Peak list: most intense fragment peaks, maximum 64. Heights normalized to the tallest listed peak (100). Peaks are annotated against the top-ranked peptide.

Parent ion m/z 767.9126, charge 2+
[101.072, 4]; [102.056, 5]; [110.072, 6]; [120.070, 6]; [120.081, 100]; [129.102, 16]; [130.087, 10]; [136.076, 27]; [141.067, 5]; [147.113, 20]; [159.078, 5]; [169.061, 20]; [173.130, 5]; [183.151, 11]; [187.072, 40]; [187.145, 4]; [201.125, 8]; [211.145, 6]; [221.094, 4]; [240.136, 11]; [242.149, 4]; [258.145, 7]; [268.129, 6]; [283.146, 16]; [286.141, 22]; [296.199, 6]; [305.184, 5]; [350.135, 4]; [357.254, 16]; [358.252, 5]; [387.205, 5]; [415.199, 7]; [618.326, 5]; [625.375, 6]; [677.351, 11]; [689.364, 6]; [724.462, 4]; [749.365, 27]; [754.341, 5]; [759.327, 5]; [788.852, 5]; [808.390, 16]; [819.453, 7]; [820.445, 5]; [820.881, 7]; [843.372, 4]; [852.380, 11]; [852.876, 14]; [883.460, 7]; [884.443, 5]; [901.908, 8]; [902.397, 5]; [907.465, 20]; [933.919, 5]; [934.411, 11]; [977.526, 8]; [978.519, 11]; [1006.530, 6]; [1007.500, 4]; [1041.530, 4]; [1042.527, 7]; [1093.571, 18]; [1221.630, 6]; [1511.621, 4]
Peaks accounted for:
y1: 147.113
y6: 677.351
y7: 808.390
y8: 907.465
y9: 1006.530
y10: 1093.571
y11: 1221.630
b2: 201.125
y1-H2O: 129.102
y1-NH3: 130.087
b3-H2O: 296.199
a2: 173.130
imm(Q): 101.072
imm(E): 102.056
Top hit: LSLQSVVMGSEEKK - confident, 99%
Formula: C65H115N17O23S
Calculated monoisotopic mass: 1533.8072 Da
Precursor error: +2.2 ppm
Bond coverage: 8 of 13
Species: Saccharomyces cerevisiae
Stretches of unproven order: L1-S2, G9-K13

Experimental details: The sample under study is from Saccharomyces cerevisiae. Conditions of this sample: material: mitochondria; genotype: wild type; method: Orbitrap Exploris 480, DDA positive mode. Protein cleavage by trypsin. Fragmentation mode: HCD.